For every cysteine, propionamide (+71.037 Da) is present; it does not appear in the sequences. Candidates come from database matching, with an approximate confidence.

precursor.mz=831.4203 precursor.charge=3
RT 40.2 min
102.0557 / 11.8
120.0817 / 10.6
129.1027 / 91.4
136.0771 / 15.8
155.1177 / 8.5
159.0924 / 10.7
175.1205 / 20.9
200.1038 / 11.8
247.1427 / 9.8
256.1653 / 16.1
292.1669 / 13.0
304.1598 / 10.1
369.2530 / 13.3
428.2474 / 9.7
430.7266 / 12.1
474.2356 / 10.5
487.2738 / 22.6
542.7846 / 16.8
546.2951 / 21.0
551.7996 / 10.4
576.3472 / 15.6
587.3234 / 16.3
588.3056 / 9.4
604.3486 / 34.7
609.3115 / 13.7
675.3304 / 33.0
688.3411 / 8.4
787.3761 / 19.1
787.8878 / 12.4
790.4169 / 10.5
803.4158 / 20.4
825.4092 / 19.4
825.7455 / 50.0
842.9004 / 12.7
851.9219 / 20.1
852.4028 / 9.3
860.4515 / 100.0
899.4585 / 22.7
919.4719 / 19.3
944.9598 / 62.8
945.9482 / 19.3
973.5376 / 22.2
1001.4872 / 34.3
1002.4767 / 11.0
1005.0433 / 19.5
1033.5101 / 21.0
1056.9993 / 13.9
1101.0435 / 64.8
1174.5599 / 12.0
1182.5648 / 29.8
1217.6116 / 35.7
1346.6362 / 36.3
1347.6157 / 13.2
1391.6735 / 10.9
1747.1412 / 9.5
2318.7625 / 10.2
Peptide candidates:
1) KYAQIWENIEDELGKEELER [0.99]
Calculated mass: 2491.2231 Da | Precursor error: +6.4 ppm | Backbone bonds with an ion: 17 of 19 | Source protein: DUF262 domain-containing protein (SAMN02745219_00395, A0A1M6BD35)
Fragment assignments: 860.4515 is y7 | 1101.0435 is y18 2+ | 944.9598 is y15 2+ | 825.7455 is precursor-NH3 3+ | 1346.6362 is y11 | 1217.6116 is y10 | 604.3486 is b5 | 1001.4872 is y16 2+ | 675.3304 is y5 | 1182.5648 is y19 2+ | 487.2738 is y8 2+ | 973.5376 is y8 | 546.2951 is y4 | 1033.5101 is b8 | 175.1205 is y1 | 803.4158 is y6 | 851.9219 is y14 2+ | 825.4092 is precursor-H2O 3+ | 919.4719 is b7 | 787.3761 is y13 2+ | 542.7846 is y9-H2O 2+ | 587.3234 is b5-NH3 | 136.0771 is Imm-Y | 1056.9993 is y17-NH3 2+ | 609.3115 is y10 2+ | 292.1669 is b2 | 842.9004 is y14-H2O 2+ | 430.7266 is y7 2+ | 102.0557 is Imm-E | 200.1038 is int. AQ | 159.0924 is Imm-W | 474.2356 is b4-NH3 | 790.4169 is b6 | 551.7996 is y9 2+ | 304.1598 is y2

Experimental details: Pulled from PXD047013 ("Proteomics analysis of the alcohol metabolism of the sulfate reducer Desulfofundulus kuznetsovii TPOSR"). Taxonomy: Desulfofundulus sp. TPOSR. Recorded for this sample: strain: TPOSR (DSM 110707); genome: GCF_011393055.1; material: cells; treatment: lactate (20 mM) as electron donor; time: mid-exponential phase. The digestion used trypsin. Mass spectrometer Orbitrap Exploris 480, fragmentation HCD.